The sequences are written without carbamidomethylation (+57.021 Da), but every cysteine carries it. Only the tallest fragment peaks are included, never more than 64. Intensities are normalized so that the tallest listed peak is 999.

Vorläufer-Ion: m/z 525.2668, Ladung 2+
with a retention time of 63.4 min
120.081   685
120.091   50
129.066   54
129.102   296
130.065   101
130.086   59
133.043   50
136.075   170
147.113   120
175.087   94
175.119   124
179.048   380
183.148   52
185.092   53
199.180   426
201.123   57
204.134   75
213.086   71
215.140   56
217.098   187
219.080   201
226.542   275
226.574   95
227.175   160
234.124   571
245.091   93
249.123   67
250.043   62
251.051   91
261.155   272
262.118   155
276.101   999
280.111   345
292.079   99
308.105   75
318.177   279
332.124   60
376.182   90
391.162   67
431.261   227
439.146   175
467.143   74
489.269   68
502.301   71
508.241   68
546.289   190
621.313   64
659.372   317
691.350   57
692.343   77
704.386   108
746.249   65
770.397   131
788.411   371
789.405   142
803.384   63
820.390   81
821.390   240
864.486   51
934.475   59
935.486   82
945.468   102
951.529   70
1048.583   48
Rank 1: NFELDLGGGK (more likely than not); alternatively NFEIDLGGGK (less likely)
I/L variants: identical fragment masses.
Observed mass: 1048.519 Da
Labelled peaks for the leading candidate:
imm F	120.081
a2	234.124
y8	788.411
y7	659.372
y1-H2O	129.102
y4	318.177
y3	261.155
y5	431.261
y6	546.289
b2	262.118
y8-H2O	770.397
y1	147.113
b2-NH3	245.091
y9	935.486
y2	204.134
b3	391.162
y1-NH3	130.086

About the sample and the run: The sample was taken from Fervidobacterium changbaicum. Experimental condition: strain: CBS-1; genome: CP026721. The digest was prepared with trypsin. Acquisition instrument: Orbitrap Exploris 480.